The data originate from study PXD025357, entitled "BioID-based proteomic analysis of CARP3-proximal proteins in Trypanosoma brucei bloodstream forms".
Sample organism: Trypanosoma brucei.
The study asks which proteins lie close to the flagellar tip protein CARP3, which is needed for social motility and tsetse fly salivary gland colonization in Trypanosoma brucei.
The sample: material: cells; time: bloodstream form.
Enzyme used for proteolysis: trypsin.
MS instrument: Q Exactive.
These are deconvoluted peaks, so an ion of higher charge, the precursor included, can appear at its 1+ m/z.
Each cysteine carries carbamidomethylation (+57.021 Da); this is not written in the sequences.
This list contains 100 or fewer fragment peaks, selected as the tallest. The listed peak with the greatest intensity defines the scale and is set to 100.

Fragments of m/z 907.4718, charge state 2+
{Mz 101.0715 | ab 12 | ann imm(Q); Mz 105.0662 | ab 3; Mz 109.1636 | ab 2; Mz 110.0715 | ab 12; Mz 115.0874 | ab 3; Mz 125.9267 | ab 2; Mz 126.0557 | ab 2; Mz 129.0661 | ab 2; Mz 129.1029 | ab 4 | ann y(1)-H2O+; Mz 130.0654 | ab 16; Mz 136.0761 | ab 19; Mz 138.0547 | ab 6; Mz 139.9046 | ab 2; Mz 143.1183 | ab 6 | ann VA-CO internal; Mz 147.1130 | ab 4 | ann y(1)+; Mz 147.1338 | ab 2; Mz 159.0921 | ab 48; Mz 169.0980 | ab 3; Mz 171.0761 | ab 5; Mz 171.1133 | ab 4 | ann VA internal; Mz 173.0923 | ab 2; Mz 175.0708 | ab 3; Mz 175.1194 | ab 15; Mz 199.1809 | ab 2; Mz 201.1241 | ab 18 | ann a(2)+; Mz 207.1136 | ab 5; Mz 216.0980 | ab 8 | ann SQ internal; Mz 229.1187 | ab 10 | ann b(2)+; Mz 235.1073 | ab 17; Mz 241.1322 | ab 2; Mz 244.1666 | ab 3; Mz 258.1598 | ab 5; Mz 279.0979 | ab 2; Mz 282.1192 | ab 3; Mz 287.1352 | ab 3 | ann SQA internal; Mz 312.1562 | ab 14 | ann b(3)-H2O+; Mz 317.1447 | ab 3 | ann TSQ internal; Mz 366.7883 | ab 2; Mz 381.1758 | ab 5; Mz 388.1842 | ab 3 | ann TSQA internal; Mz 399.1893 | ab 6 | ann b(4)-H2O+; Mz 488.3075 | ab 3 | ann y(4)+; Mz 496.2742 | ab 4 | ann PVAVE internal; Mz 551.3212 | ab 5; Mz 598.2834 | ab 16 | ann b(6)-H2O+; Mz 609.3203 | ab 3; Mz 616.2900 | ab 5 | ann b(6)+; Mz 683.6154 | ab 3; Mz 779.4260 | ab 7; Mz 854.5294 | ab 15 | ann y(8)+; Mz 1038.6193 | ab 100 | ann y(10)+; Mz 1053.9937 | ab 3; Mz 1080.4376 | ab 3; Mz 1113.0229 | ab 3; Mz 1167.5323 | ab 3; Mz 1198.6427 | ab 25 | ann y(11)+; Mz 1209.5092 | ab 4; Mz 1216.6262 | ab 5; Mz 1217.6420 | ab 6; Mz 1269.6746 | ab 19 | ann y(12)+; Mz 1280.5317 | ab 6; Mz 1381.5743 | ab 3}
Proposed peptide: EVTSQACPSPVAVEVLK 90%
Calculated mass: 1812.9292 Da
Precursor error: -0.1 ppm
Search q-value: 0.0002
Protein match: Flagellar attachment zone protein 1 (FAZ1, Q585H6)
Protein's organism: Trypanosoma brucei
Precursor neutral mass: 1812.929 Da
Stretches of unproven order: E1-V2, T3-Q5, P8-S9, P10-V13, E14-L16